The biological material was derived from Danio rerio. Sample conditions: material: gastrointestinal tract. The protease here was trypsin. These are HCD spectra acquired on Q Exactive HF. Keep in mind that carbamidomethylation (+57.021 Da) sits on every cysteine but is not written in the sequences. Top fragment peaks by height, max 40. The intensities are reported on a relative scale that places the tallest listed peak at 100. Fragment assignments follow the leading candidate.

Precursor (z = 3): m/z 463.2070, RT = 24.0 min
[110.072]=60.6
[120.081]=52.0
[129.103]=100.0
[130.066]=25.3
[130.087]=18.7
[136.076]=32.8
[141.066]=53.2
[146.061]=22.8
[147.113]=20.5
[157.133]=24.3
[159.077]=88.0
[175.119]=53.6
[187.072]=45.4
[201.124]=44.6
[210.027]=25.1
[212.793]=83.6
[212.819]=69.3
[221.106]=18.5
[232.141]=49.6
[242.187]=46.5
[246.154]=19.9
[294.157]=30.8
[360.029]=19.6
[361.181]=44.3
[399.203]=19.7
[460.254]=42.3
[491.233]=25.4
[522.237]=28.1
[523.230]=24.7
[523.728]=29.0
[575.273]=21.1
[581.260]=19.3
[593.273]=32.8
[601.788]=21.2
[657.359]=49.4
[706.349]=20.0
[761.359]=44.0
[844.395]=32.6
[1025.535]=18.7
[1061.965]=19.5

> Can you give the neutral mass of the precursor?
Applying (m/z − 1.00728) × 3 yields 1386.599 Da.

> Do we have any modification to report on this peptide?
Yes. Modification list: oxidation on M6.

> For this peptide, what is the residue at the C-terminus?
R, arginine.

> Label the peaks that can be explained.
110.072 Imm-H
159.077 a2+
175.119 y1+
187.072 b2+
232.141 y2+
294.157 GVH internal
361.181 y3+
460.254 y4+
491.233 y8-CH4SO++
523.230 y8++
523.728 y8++ 13C
575.273 y5+
761.359 y6+
844.395 y7-CH4SO+

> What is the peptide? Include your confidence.
GEGVHM[Oxidation]WDVEGR - 0.99

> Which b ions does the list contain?
b2.

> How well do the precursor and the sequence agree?
+0.4 ppm, based on a calculated m/z of 463.2068.

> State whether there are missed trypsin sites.
No site was missed.

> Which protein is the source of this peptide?
Ornithine aminotransferase, mitochondrial isoform X1 (oat, A0AC58GW67), residues 70 to 81.